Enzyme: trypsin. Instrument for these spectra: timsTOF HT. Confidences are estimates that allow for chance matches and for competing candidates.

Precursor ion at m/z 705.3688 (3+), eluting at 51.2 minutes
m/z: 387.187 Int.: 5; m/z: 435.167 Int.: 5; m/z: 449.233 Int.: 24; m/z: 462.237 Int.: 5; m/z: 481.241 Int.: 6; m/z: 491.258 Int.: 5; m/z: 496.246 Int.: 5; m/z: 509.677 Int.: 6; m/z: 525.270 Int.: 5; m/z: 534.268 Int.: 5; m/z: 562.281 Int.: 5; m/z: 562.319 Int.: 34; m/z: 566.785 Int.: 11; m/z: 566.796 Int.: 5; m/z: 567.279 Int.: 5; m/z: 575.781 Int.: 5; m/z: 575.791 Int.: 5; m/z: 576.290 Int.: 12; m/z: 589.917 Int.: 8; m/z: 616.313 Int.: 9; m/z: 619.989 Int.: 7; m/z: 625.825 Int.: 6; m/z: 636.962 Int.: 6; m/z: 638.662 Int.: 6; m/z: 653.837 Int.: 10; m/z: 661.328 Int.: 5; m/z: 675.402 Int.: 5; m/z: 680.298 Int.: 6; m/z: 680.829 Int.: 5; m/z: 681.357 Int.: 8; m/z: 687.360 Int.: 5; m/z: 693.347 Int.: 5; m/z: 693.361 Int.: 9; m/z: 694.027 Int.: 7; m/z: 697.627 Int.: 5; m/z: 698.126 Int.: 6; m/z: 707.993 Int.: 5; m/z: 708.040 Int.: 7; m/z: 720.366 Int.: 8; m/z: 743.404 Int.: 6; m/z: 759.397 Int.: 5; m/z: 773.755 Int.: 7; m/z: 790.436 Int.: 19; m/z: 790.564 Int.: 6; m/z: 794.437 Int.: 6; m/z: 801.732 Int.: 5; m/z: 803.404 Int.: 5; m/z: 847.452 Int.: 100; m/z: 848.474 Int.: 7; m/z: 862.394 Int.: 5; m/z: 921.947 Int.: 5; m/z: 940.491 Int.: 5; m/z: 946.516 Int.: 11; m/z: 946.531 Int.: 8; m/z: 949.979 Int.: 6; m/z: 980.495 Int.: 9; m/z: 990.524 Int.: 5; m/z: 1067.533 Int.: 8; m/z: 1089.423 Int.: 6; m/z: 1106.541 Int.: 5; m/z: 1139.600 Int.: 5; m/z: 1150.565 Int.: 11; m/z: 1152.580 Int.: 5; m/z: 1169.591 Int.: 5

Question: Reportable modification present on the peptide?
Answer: No, none.

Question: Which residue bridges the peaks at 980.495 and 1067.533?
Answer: Gap 87.038: serine (S), residue mass 87.032.

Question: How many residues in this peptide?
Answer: 20 residues.

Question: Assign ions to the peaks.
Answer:
mz,ion
847.45,y8
562.32,y5
449.23,y4
790.44,y7
1150.57,b11-H2O
946.52,y9
653.84,b13-H2O^2
980.50,b9
720.37,b14^2
681.36,b6
1067.53,b10
481.24,LETH internal
638.66,y18^3
794.44,b7
534.27,b10^2
525.27,b10-H2O^2
462.24,b8^2
675.40,y6
575.79,b11-H2O^2
387.19,LEGS internal

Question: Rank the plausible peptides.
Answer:
- SLETHILEGSTVGDILSQSK | very high, 99%